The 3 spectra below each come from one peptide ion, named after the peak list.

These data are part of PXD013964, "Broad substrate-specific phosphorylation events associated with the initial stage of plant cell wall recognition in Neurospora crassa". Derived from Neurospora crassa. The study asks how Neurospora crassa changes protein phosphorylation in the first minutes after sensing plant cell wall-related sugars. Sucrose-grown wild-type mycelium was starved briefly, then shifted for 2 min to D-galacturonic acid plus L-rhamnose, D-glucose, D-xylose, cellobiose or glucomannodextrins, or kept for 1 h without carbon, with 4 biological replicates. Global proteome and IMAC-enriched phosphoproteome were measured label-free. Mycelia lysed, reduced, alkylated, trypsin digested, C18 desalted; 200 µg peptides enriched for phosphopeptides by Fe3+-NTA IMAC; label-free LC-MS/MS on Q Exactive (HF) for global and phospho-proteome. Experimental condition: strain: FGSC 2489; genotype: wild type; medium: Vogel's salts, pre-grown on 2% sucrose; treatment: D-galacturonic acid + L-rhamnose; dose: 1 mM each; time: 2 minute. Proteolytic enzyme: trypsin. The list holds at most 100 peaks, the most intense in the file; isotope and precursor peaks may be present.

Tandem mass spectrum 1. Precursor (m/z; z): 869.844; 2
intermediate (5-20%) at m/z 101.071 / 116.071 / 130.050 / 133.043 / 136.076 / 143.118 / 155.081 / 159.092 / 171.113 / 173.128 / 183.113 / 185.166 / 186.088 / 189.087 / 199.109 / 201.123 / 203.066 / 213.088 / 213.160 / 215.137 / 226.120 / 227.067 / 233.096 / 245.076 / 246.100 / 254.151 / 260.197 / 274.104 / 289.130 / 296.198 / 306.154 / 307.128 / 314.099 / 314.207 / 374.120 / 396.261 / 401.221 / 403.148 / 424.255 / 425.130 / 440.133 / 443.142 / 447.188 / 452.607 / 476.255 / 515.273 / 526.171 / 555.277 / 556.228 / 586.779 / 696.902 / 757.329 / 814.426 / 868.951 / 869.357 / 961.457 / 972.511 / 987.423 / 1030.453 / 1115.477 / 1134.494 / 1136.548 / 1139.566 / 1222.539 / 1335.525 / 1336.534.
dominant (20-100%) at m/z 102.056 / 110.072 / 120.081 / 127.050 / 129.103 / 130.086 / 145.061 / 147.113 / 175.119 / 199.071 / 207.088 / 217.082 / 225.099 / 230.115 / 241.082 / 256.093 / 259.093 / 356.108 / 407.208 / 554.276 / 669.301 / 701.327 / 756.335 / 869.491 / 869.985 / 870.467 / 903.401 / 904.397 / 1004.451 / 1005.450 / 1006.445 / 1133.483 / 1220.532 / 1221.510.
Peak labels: 175.119 y1+ +R, 407.208 y3+ +TM, 554.276 y4+ +F, 669.301 y5+ +D, 756.335 y6+ +S, 903.401 y7+ +F, 1004.451 y8+ +T, 1133.483 y9+ +E, 1220.532 y10+ +S, 145.061 b2+ +GS, 274.104 b3+ +E, 403.148 b4+ +E, 289.130 y2-NH3+, 987.423 y8-NH3+, 1115.477 y9-H2O+, 127.050 b2-H2O+, 256.093 b3-H2O+, 189.087 int SE-CO, 199.071 int SE-H2O, 203.066 int DS, 217.082 int SE, 227.067 int ED-H2O, 233.096 int TM, 241.082 int EE-H2O, 245.076 int ED, 259.093 int EE, 356.108 int EED-H2O, 374.120 int EED, 102.056 imm. E, 120.081 imm. F, 555.277 y4+ M+1, 904.397 y7+ M+1, 1005.450 y8+ M+1, 1006.445 y8+ M+2, 1134.494 y9+ M+1
Peptide: GSEEDSETFSDFTMR picked at isotope +1
Reliability: firm, 99%
Modified residues: none
Theoretical neutral mass: 1736.6836 Da
Taxon: Neurospora crassa

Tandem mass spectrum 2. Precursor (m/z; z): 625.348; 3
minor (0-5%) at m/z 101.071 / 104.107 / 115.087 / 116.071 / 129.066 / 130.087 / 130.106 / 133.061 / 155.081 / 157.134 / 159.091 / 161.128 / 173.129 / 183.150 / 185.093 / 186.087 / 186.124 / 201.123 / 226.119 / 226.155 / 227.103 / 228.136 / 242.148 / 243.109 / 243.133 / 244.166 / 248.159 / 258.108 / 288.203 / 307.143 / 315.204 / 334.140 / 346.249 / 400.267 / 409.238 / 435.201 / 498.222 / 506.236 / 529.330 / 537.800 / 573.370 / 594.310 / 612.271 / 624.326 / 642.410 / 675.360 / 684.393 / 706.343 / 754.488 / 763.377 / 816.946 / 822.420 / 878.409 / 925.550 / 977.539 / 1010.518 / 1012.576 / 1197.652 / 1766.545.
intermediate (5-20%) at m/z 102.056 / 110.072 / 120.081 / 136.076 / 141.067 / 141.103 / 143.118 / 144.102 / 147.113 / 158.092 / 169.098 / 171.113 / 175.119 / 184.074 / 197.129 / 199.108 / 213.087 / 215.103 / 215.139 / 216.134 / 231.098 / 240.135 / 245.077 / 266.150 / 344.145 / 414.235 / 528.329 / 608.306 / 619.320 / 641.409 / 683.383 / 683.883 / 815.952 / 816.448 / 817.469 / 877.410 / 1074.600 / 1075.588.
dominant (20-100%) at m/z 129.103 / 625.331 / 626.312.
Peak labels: 147.113 y1+ +K, 244.166 y2+ +P, 400.267 y3+ +R, 528.329 y4+ +Q, 641.409 y5+ +I, 754.488 y6+ +L, 925.550 y8+ +GN, 1012.576 y9+ +S, 1197.652 y12+ +GGA, 683.383 y14++ +PA, 815.952 y17++ +PPA, 243.133 b2+ +EL, 129.103 y1-H2O+, 130.087 y1-NH3+, 226.155 y2-H2O+, 102.056 a1+, 215.139 a2+, 101.071 imm. Q, 130.106 y1-H2O+ M+1, 529.330 y4+ M+1, 642.410 y5+ M+1, 683.883 y14++ M+1, 816.448 y17++ M+1, 816.946 y17++ M+2
Peptide: ELPPAPAGGASGNLIQRPK picked at isotope +1
Reliability: firm, 99%
Modified residues: none
Theoretical neutral mass: 1872.0217 Da
Taxon: Neurospora crassa

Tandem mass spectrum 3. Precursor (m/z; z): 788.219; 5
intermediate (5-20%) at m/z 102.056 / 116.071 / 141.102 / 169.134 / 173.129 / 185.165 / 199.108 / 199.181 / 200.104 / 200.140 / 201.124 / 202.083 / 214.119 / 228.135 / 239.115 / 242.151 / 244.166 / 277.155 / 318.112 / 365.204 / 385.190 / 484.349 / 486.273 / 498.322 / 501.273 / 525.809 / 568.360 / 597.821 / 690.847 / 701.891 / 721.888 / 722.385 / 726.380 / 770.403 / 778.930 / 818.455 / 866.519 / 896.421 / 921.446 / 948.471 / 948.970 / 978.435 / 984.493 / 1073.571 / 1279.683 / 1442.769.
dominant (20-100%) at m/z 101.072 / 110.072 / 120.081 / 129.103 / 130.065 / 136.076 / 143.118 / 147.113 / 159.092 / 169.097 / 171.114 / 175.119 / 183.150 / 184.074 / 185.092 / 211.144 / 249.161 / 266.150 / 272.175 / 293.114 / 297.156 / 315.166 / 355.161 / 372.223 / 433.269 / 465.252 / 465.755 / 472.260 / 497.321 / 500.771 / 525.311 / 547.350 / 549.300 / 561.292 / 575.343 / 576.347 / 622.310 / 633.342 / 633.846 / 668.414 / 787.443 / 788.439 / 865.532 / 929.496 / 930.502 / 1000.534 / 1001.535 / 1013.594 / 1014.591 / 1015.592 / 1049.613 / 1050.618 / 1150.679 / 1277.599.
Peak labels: 175.119 y1+ +R, 497.321 y4+ +PPK, 249.161 y4++, 568.360 y5+ +A, 865.532 y8+ +PSL, 433.269 y8++, 1049.613 y10+ +PS, 525.311 y10++, 1150.679 y11+ +T, 1279.683 y12+ +E, 1442.769 y13+ +Y, 721.888 y13++, 365.204 b3+ +RHA, 575.343 b5+ +PL, 372.223 b7++ +PA, 929.496 b9+ +AD, 465.252 b9++, 1000.534 b10+ +A, 500.771 b10++, 549.300 b11++ +P, 597.821 b12++ +P, 633.342 b13++ +A, 726.380 b14++ +W, 948.471 b19++, 547.350 a5+, 141.102 int AP-CO, 143.118 int AV-CO, 169.097 int AP, 171.114 int AV, 173.129 int SL-CO, 183.150 int PL-CO, 184.074 int SN-H2O, 185.092 int PS, 199.108 int TP, 200.104 int AQ, 200.140 int NI-CO, 201.124 int SL, 202.083 int SN, 211.144 int PL, 228.135 int NI, 242.151 int AAV, 266.150 int APP, 277.155 int LY, 293.114 int YE, 297.156 int SNI-H2O, 315.166 int SNI, 355.161 int PAAD, 101.072 imm. Q, 102.056 imm. E, 110.072 imm. H, 136.076 imm. Y, 159.092 imm. W, 465.755 b9++ M+1, 498.322 y4+ M+1, 501.273 b10++ M+1, 525.809 y10++ M+1, 576.347 b5+ M+1, 633.846 b13++ M+1, 722.385 y13++ M+1, 930.502 b9+ M+1, 948.970 b19++ M+1, 1001.535 b10+ M+1, 1050.618 y10+ M+1
Peptide: RHAPLPAADAPPAWSSAQAAVSNILYETPSPSLAPPKR picked at isotope +2
Reliability: good, 90%
Alternatives: RHAPLPAADAPPAWSSAQAAVSN(deam)ILYETPSPSLAPPKR picked at isotope +1 (speculative, 10%)
A deamidated peptide is hard to tell from a heavier isotope of the unmodified one.
Modified residues: none
Theoretical neutral mass: 3934.0490 Da
Taxon: Neurospora crassa